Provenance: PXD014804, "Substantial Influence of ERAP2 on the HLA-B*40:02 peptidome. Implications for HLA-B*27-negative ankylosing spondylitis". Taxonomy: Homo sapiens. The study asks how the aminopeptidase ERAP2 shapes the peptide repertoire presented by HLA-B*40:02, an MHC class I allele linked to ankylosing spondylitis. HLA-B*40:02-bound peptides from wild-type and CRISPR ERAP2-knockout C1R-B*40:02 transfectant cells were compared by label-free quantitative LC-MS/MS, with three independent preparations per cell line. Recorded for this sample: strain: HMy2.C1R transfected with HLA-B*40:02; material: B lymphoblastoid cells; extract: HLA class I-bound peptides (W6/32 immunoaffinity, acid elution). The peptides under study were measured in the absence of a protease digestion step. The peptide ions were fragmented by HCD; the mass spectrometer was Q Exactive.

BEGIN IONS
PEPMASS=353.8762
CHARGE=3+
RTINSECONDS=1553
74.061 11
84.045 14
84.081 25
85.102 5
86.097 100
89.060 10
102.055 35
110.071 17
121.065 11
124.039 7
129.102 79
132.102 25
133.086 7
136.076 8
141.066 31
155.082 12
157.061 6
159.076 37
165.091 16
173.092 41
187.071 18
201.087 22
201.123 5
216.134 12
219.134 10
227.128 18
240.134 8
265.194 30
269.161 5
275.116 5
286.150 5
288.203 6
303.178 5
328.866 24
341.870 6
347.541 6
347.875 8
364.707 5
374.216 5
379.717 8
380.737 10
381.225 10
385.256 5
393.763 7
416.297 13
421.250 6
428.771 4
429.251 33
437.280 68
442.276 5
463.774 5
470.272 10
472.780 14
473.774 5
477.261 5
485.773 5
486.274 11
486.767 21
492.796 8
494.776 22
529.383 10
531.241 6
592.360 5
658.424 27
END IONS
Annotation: immonium E-H2O at 84.045 | immonium K-NH3 at 84.081 | immonium L/I at 86.097 | immonium E at 102.055 | y1 at 132.102 | a2 at 159.076 | b2 at 187.071 | y4^2 at 265.194 | y2 at 288.203 | precursor-H2O^3 at 347.875 | y6^2 at 393.763 | y3 at 416.297 | y7-NH3^2 at 428.771 | y7^2 at 437.280 | y8-H2O^2 at 492.796 | y4 at 529.383 | b5 at 531.241 | y5 at 658.424
ID: GESKELKRL (near certain, 99%)
Elemental formula: C45H82N14O15 | Precursor error: -1.5 ppm | Intensity explained: 43% | Bonds covered: 7 of 8 | Protein match: Nuclear mitotic apparatus protein 1 (NUMA1, Q14980) | Location: 1246-1254 | Protein's organism: Homo sapiens | Order taken from the database: G1-E2